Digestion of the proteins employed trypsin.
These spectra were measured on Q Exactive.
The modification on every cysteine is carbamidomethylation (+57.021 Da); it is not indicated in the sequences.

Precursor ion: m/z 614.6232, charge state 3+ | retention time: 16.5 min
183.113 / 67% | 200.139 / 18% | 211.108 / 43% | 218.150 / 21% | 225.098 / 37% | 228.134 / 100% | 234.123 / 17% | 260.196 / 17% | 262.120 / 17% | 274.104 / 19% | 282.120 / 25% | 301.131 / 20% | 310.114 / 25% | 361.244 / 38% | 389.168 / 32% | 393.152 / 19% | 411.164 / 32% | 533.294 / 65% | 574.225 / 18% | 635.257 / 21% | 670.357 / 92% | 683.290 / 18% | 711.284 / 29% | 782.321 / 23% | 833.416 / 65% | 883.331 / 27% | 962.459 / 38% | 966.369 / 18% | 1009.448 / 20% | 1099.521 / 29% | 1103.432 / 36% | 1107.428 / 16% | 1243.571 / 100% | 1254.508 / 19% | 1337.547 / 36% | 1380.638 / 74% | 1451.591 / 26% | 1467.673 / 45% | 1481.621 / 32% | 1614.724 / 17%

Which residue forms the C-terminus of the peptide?
The residue is lysine (K).

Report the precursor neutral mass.
Taking the proton mass 1.00728 off the m/z and then multiplying by 3 gives 1840.848 Da.

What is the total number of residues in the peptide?
A total of 16 residues.

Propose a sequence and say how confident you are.
1. LNFSHGSHEYHGDTIK | 0.99

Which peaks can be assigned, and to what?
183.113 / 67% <unknown> | 200.139 / 18% <a2> | 211.108 / 43% <b2-NH3> | 218.150 / 21% <unknown> | 225.098 / 37% <internal-SH> | 228.134 / 100% <b2> | 234.123 / 17% <internal-NF-CO> | 260.196 / 17% <y2> | 262.120 / 17% <internal-NF> | 274.104 / 19% <internal-GDT> | 282.120 / 25% <internal-SHG> | 301.131 / 20% <internal-YH> | 310.114 / 25% <internal-HGD> | 361.244 / 38% <y3> | 389.168 / 32% <unknown> | 393.152 / 19% <unknown> | 411.164 / 32% <internal-GSHE> | 533.294 / 65% <y5> | 574.225 / 18% <unknown> | 635.257 / 21% <unknown> | 670.357 / 92% <y6> | 683.290 / 18% <unknown> | 711.284 / 29% <unknown> | 782.321 / 23% <unknown> | 833.416 / 65% <y7> | 883.331 / 27% <unknown> | 962.459 / 38% <y8> | 966.369 / 18% <unknown> | 1009.448 / 20% <b9> | 1099.521 / 29% <y9> | 1103.432 / 36% <unknown> | 1107.428 / 16% <unknown> | 1243.571 / 100% <y11> | 1254.508 / 19% <unknown> | 1337.547 / 36% <unknown> | 1380.638 / 74% <y12> | 1451.591 / 26% <unknown> | 1467.673 / 45% <y13> | 1481.621 / 32% <b13> | 1614.724 / 17% <y14>

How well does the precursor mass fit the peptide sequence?
Theory gives m/z 614.6237; the error is then -0.8 ppm.

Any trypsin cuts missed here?
None were missed.

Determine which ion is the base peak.
Ion: y11. m/z: 1243.571. Corresponds to the last 11 residues (GSHEYHGDTIK), charge 1+.